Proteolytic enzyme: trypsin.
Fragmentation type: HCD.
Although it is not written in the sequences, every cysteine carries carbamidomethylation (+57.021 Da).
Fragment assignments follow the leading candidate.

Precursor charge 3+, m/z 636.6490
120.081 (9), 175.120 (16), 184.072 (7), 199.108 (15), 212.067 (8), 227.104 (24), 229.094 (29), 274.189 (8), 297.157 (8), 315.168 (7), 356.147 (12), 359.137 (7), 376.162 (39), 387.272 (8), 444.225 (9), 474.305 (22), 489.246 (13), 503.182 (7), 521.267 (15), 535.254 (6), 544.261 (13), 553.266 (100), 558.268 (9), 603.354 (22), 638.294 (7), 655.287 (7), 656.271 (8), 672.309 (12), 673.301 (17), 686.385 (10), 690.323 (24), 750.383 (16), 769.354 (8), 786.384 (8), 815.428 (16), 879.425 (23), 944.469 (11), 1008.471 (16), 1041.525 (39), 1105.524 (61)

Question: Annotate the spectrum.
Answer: 120.081 immonium F; 175.120 y1; 199.108 int PE-CO; 212.067 b2-NH3; 227.104 int PE; 229.094 b2; 274.189 y2; 297.157 int LNS-H2O; 315.168 int LNS; 356.147 int PEE; 359.137 b3-NH3; 376.162 b3; 387.272 y3; 474.305 y4; 489.246 b4; 503.182 int PEEM[+15.9949]; 521.267 y9-CH4SO++; 544.261 y9-H2O++; 553.266 y9++; 603.354 y5; 672.309 b6-H2O; 673.301 b6-NH3; 686.385 y6-CH4SO; 690.323 b6; 750.383 y6; 786.384 b7-NH3; 815.428 y7-CH4SO; 879.425 y7; 944.469 y8-CH4SO; 1008.471 y8; 1041.525 y9-CH4SO; 1105.524 y9

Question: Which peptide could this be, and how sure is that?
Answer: NNFLNSLPEEM[+15.9949]ESLVR
Certainty: 99%

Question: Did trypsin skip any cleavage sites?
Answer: None were missed.

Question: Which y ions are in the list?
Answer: y1, y2, y3, y4, y5, y6, y7, y8 and y9.

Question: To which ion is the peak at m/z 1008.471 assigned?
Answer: mz=1008.471; ion=y8; description=the last 8 residues (EEMESLVR), charge 1+

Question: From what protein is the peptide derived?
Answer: Leucine-rich repeat-containing protein 40 (LRRC40, Q9H9A6), residues 481 to 496.